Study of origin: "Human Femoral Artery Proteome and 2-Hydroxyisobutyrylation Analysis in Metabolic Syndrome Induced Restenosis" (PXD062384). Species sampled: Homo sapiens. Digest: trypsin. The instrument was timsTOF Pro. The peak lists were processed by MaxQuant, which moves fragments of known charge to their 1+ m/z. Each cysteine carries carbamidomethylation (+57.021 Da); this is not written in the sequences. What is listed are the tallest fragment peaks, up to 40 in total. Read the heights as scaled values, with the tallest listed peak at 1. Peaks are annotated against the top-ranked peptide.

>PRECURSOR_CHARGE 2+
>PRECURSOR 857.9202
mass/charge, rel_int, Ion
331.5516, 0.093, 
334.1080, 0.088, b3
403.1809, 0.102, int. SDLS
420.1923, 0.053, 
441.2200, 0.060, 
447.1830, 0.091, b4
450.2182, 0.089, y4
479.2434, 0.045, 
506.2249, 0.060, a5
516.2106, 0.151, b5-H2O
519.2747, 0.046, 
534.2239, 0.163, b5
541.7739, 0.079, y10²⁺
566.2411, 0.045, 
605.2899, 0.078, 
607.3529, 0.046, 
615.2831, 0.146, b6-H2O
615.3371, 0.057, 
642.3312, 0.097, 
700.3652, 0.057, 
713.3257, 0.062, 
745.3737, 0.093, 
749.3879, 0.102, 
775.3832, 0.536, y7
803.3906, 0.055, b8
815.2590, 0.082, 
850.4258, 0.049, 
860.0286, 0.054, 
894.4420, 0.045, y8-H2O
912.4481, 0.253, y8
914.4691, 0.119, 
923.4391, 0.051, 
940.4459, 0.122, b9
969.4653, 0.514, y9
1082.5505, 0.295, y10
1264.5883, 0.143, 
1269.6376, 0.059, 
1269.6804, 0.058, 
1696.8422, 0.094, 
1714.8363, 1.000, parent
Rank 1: MSDLSVIGHPIDSESK (99%)
PTMs: none | Chemical formula: C72H119N19O27S | Precursor error: +0.9 ppm | Backbone bonds with an ion: 8 of 15 | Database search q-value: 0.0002 | Source protein: Versican core protein (VCAN, P13611) | Residues: 1337-1352 | Precursor neutral mass: 1713.826 Da | Order not fixed by the main ion series: M1-D3, P10-D12, S13-K16